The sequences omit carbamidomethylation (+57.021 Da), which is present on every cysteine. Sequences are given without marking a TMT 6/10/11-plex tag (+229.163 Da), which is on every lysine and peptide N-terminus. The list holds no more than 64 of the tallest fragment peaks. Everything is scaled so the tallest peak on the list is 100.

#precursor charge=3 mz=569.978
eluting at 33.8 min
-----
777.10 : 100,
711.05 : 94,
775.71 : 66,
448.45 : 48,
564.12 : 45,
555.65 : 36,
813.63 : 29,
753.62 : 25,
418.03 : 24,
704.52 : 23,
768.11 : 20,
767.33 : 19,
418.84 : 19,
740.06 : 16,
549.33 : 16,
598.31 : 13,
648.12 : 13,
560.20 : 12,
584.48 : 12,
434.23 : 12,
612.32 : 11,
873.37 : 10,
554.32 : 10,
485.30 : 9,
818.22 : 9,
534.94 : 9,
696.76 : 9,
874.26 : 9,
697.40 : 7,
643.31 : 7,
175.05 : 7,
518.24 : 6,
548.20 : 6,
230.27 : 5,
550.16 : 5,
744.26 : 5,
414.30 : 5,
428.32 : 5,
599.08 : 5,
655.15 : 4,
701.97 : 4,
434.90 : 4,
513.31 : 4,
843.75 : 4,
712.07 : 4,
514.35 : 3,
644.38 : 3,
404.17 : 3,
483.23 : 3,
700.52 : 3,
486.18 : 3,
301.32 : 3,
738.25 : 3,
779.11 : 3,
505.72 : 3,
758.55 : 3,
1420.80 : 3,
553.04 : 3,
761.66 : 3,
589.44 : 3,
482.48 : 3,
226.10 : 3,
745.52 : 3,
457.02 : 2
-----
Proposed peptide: AIASATEGGSVPQIR plus a sodium ion in place of a proton (+21.982 Da), site not determined
Estimated confidence: 90%
Other possibilities: none in contention
Source protein: Apoptosis-inducing factor 1, mitochondrial (Aifm1, Q9Z0X1)
Annotated peaks:
y1 175.05
b1 301.32
b2 414.30
b7++ 448.45
b3 485.30
b3 isotope 486.18
y4 513.31
b4-H2O 554.32
y11-H2O++ or y11-NH3++ 560.20
precursor-H2O+++ 564.12
b11-H2O++ 589.44
b11++ 598.31
y5 or y12++ 612.32
b5 643.31
b5 isotope 644.38
y13++ 648.12
b13-H2O++ 701.97
y14++ 704.52
b13++ 711.05
b6 744.26
b14-H2O++ 758.55
b14++ 767.33
y8 813.63
b13 1420.80

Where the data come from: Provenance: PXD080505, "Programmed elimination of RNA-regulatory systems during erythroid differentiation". Organisms in this study: Homo sapiens and Mus musculus. Sorted reticulocytes lysed in urea, reduced/alkylated, chloroform-methanol precipitated, Trypsin/LysC digested, TMT labeled, pooled, basic pH reversed-phase fractionated (12 fractions), nanoLC on Accucore C18, Orbitrap Lumos/Ascend with FAIMS in SPS-MS3 mode. Conditions of this sample: material: sorted blood reticulocytes; method: TMT multiplexed, SPS-MS3 with FAIMS; fraction: BPRP fraction 02. The proteins underwent trypsin digestion. For these spectra the fragmentation method was CID. The fragment scans are low resolution (about ±0.5 m/z).